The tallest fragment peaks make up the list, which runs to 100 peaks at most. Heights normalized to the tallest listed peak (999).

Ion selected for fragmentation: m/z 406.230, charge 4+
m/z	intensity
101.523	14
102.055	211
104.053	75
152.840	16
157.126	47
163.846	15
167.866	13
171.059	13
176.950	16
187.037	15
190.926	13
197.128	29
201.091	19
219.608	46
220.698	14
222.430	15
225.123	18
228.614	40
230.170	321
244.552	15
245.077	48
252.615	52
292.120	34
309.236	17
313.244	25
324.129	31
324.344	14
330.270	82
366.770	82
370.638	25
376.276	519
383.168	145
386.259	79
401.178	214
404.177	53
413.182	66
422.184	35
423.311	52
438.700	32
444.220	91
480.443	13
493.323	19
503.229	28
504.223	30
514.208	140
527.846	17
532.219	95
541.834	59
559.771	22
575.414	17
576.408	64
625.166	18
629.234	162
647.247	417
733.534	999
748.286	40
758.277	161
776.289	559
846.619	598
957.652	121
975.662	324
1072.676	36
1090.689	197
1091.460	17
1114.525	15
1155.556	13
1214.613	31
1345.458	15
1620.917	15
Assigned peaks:
733.534 y2+
846.619 y3+
776.289 b7+
376.276 y1+
975.662 y4+
230.170 intact tag
102.055 imm. E
957.652 y4-H2O+
104.053 imm. M
Sequences that fit:
  (ac)-AAMMAEELK(tmt)K(tmt), probability 60%

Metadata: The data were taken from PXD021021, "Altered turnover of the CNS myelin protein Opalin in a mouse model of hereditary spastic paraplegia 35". Material from Mus musculus was analysed. The proteins had been digested by trypsin. Spectrometer: LTQ Orbitrap Velos. Fragments with a clear isotope pattern were recalculated as singly charged ions.